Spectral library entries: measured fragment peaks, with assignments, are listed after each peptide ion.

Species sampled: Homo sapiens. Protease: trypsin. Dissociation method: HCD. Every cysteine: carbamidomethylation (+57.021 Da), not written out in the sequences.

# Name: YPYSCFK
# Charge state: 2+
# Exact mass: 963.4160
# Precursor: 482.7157
• 802.354|15
• 801.364|30 y(6)
• 713.967|2
• 706.364|6
• 704.307|45 y(5)
• 700.397|9
• 699.399|8
• 697.396|10
• 686.293|3 y(5)-H2O
• 662.330|3
• 626.360|22
• 617.324|4
• 546.289|3
• 541.243|24 y(4)
• 521.275|2
• 465.256|3
• 458.297|7
• 454.215|3 y(3)
• 401.183|91 y(6)^2
• 392.178|6 y(6)-H2O^2
• 388.255|3
• 350.704|17
• 350.202|12
• 349.203|7
• 313.685|10
• 304.161|3
• 295.116|4
• 294.180|6 y(2)
• 270.181|17
• 261.124|14 b(2)
• 261.091|8
• 258.143|3
• 251.152|3
• 244.094|3
• 235.108|13
• 233.129|29 a(2)
• 233.095|3
• 229.652|3
• 177.104|2
• 175.119|11
• 157.097|8
• 147.113|14 y(1)
• 147.044|8
• 143.118|3
• 136.076|100 immonium Y
• 133.044|6 immonium C(cam)
• 130.086|6 y(1)-NH3
• 129.102|23 y(1)-H2O
• 129.055|8
• 127.087|2
• 120.081|20 immonium F
• 110.071|13
• 104.053|9
• 102.056|12
• 101.071|7
• 86.097|66
• 85.102|4
• 84.082|11 immonium K-NH3
• 84.045|10
• 74.061|3
• 72.082|43
• 71.086|4
• 70.066|93 immonium P
• 69.046|12
$$$$
Certainty: near certain, 99%

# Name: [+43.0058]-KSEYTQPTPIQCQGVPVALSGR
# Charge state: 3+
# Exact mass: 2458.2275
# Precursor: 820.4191
• 1662.764|3
• 1317.658|3
• 1316.674|3
• 1271.655|4 y(12)
• 1189.581|4
• 1188.596|9 b(10)
• 1145.595|8
• 1143.592|10 y(11)
• 1069.001|3
• 1060.577|4
• 1033.501|3
• 1022.554|17
• 1003.548|4
• 984.532|11
• 983.554|12 y(10)
• 981.489|2
• 978.452|18 b(8)
• 974.031|3
• 960.444|4 b(8)-H2O
• 953.482|4
• 891.981|2
• 883.430|2
• 882.409|3
• 855.509|23 y(9)
• 840.948|12 y(16)^2 isotope
• 840.448|10 y(16)^2
• 831.886|8
• 817.412|2
• 810.402|6
• 803.420|3
• 798.481|3 y(8)
• 784.387|3
• 783.375|4
• 780.354|18 b(6)
• 762.339|2 b(6)-H2O
• 745.334|3
• 741.399|14 y(14)^2
• 737.344|3
• 732.885|3 y(14)-NH3^2
• 720.326|4
• 700.844|4
• 699.415|100 y(7)
• 684.326|3
• 682.039|4
• 677.851|9
• 672.400|4
• 636.835|3
• 627.311|3
• 591.243|2
• 556.805|2
• 551.245|3 b(4)
• 503.295|8 y(5)
• 502.287|3
• 480.729|3 b(8)-H2O^2
• 432.256|3 y(4)
• 350.213|14 y(7)^2
• 339.202|4 internal PIQ
• 319.172|8 y(3)
• 289.096|3 internal QC
• 268.165|2 internal PVA
• 244.166|2
• 211.144|3 internal PI
• 197.128|3 internal VP
• 169.134|3 internal VP-CO
$$$$
Certainty: near certain, 99%

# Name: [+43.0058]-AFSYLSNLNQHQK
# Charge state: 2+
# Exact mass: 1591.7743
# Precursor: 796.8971
• 1445.753|12
• 1350.638|14
• 1249.628|57
• 1244.633|13 y(10)
• 1088.582|16
• 1081.572|69 y(9)
• 968.494|100 y(8)
• 951.468|18 y(8)-NH3
• 881.458|16 y(7)
• 860.469|75
• 858.450|18
• 843.442|12
• 828.418|20
• 789.431|44
• 788.882|14
• 775.896|21
• 775.389|20
• 774.250|14
• 767.402|18 y(6)
• 740.371|35 y(12)^2 isotope
• 739.875|21 y(12)^2
• 731.354|10 y(12)-NH3^2
• 730.872|11 y(12)-H2O^2
• 715.683|10
• 695.410|31
• 659.397|16
• 658.392|12
• 656.148|10
• 655.057|12
• 654.327|36 y(5)
• 622.822|10 y(10)^2
• 621.180|12
• 545.305|14
• 512.216|13 b(4)
• 494.205|86 b(4)-H2O
• 415.212|9
• 412.231|13 y(3)
• 350.053|10
• 349.152|39 b(3)
• 343.234|74
• 331.139|83 b(3)-H2O
• 295.153|11
• 272.173|12
• 262.119|41 b(2)
• 252.135|8
• 247.112|11
• 244.092|12
• 217.134|9
• 159.091|9
• 147.113|20 y(1)
• 136.076|19 immonium Y
• 131.493|7
• 130.086|9 y(1)-NH3
• 129.102|13 y(1)-H2O
• 120.839|8
• 120.081|56 immonium F
• 120.073|6
• 110.408|7
• 110.071|18 immonium H
$$$$
Certainty: near certain, 99%

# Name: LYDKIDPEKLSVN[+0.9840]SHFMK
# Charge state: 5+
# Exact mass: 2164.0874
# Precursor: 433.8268
• 950.445|7 y(8)
• 764.337|26 y(6)
• 753.424|7
• 709.359|10 y(12)^2
• 703.311|12
• 649.309|9 y(5)
• 638.396|5
• 635.302|24
• 630.322|5 y(16)^3
• 624.382|11
• 596.312|7 y(10)^2
• 566.254|13
• 547.404|9
• 520.278|6 b(4)
• 514.008|18
• 513.757|18
• 511.241|18
• 510.748|39
• 509.506|5
• 475.228|11
• 473.242|42 y(12)^3
• 472.992|7
• 472.240|13 internal DKID
• 467.574|5
• 467.238|5
• 425.223|9 y(3)
• 401.695|11
• 385.208|7
• 382.672|7 y(6)^2
• 357.214|7 internal DKI
• 352.161|24
• 325.159|14 y(5)^2
• 318.181|5
• 313.697|7
• 281.643|7 y(4)^2
• 279.096|13
• 278.153|8 y(2)
• 251.102|67
• 249.159|19 a(2)
• 244.128|9
• 233.091|7
• 231.169|7
• 227.102|7
• 226.118|9
• 219.112|11
• 210.950|6
• 205.097|5
• 201.123|8
• 199.180|9
• 199.107|6
• 191.118|6
• 187.107|11
• 175.119|7
• 159.112|15
• 155.127|5
• 147.112|17 y(1)
• 137.116|9
• 136.075|100 immonium Y
• 130.086|13 y(1)-NH3
• 129.102|75 y(1)-H2O
• 120.081|46 immonium F
• 110.071|25 immonium H
• 104.053|5 immonium M
• 102.055|20 immonium E
$$$$
Certainty: near certain, 99%